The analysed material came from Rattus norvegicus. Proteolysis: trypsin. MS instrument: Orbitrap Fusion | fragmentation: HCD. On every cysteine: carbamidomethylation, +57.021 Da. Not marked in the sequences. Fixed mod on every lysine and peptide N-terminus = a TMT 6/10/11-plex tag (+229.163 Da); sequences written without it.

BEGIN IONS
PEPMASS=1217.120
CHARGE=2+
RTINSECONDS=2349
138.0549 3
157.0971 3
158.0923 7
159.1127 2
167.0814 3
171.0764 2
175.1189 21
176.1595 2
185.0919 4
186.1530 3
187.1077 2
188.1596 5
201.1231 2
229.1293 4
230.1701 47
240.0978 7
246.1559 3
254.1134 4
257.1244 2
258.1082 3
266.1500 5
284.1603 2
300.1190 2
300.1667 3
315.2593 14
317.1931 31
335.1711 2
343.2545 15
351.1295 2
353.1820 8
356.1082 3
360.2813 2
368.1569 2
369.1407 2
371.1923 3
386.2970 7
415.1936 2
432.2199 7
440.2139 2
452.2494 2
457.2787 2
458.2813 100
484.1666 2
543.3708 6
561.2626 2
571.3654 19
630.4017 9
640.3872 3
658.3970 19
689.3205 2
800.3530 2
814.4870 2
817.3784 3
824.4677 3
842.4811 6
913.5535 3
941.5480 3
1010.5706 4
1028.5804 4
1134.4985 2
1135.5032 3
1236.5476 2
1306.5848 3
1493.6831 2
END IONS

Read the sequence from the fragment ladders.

Since the precursor at m/z 1217.120 has charge 2+, its neutral mass is 2432.225 Da.

The y-ion series, read from the C-terminus, with a start of 19.018 (water plus a proton):
y1 175.1189: +156.1011 = R
y2 246.1559: +71.0370 = A
y3 317.1931: +71.0372 = A
y4 432.2199: +115.0268 = D
y5 561.2626: +129.0427 = E
y6 689.3205: +128.0579 = Q
y7 817.3784: +128.0579 = Q
y ion 1134.4985: +317.1201 = a gap that fits M + W (order open)
y ion 1306.5848: +172.0863 = a gap that fits A + T (order open)
Mass difference, last y ion to MH+: 1126.65 = residues not identified by this step

Take a proton (1.007) as the start and read the b series from the N-terminus:
b1 343.2545: +342.2472 = L/I with the terminal +229.16
b2 458.2813: +115.0268 = D
b3 571.3654: +113.0841 = L/I
b4 658.3970: +87.0316 = S
b6 842.4811: +184.0841 = a gap that fits P + S (order open)
b7 941.5480: +99.0669 = V
b8 1028.5804: +87.0324 = S

The complement of y 1306.5848 lies 99.07 from b 1028.5804: V

That gives LDLS[184.0841 Da]VSV[172.0863 Da][317.1201 Da]QQEDAAR; these steps do not settle the rest. I and L are not distinguished.

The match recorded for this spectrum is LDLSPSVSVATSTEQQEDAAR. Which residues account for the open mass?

PS accounts for the 184.0841 gap (calc. 184.085).
AT accounts for the 172.0863 gap (calc. 172.085).
STE accounts for the 317.1201 gap (calc. 317.122).
Whole peptide: calculated 2432.223 Da, measured 2432.225.

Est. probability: 0.99
Ion assignments: 157.0971 -> internal-SP-CO; 158.0923 -> y1-NH3; 159.1127 -> internal-SV-CO; 167.0814 -> internal-SP-H2O; 175.1189 -> y1; 185.0919 -> internal-SP; 187.1077 -> internal-SV; 201.1231 -> internal-LS; 229.1293 -> y2-NH3; 230.1701 -> intact tag; 240.0978 -> internal-EQ-H2O; 246.1559 -> y2; 257.1244 -> internal-QQ; 258.1082 -> internal-EQ; 266.1500 -> internal-PSV-H2O; 284.1603 -> internal-PSV; 300.1667 -> y3-NH3; 315.2593 -> a1; 317.1931 -> y3; 343.2545 -> b1; 371.1923 -> internal-SPSV; 415.1936 -> y4-NH3; 432.2199 -> y4; 458.2813 -> b2; 543.3708 -> a3; 561.2626 -> y5; 571.3654 -> b3; 630.4017 -> a4; 640.3872 -> b4-H2O; 658.3970 -> b4; 689.3205 -> y6; 800.3530 -> y7-NH3; 814.4870 -> a6; 817.3784 -> y7; 824.4677 -> b6-H2O; 842.4811 -> b6; 913.5535 -> a7; 941.5480 -> b7; 1010.5706 -> b8-H2O; 1028.5804 -> b8; 1134.4985 -> y10; 1135.5032 -> y10 13C; 1306.5848 -> y12